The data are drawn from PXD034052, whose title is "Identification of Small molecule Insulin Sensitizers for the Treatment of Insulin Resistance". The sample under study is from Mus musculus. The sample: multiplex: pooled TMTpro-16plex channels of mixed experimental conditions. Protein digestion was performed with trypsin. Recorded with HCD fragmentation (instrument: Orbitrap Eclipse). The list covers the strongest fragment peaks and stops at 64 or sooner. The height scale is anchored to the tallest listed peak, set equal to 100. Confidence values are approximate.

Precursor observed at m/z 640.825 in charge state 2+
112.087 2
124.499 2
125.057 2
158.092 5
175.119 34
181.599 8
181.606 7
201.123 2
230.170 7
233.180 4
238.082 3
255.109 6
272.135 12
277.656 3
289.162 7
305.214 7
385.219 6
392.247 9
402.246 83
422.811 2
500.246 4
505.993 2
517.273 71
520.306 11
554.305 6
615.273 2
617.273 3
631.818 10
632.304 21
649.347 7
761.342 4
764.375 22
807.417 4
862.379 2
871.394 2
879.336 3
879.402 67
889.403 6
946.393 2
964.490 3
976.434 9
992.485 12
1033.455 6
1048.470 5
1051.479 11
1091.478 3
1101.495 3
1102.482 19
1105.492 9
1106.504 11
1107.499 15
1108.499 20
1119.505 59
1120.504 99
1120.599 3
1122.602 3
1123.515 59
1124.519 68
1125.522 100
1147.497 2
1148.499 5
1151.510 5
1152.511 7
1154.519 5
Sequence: [+304.2071]-SQEDDLNR
Conf.: 99%
Chemical formula: C45[13C]7H86N14[15N]2O21 | Monoisotopic mass: 1279.6329 Da | Explained intensity: 41% | Protein match: Epidermal growth factor receptor substrate 15-like 1 (Eps15l1, Q60902) | Protein positions: 491-498 | Taxon: Mus musculus | Order taken from the database: none
Fragment ions:
- immonium R-NH3, 112.087
- y1-NH3, 158.092
- y1, 175.119
- y2-NH3, 272.135
- y2, 289.162
- intact tag, 305.214
- y3-NH3, 385.219
- b1, 392.247
- y3, 402.246
- y4-NH3, 500.246
- y4, 517.273
- b2, 520.306
- y5-NH3, 615.273
- precursor-H2O++, 631.818
- y5, 632.304
- b3, 649.347
- y6, 761.342
- b4, 764.375
- b5-NH3, 862.379
- y7-H2O, 871.394
- b5, 879.402
- y7, 889.403
- a6, 964.490
- b6, 992.485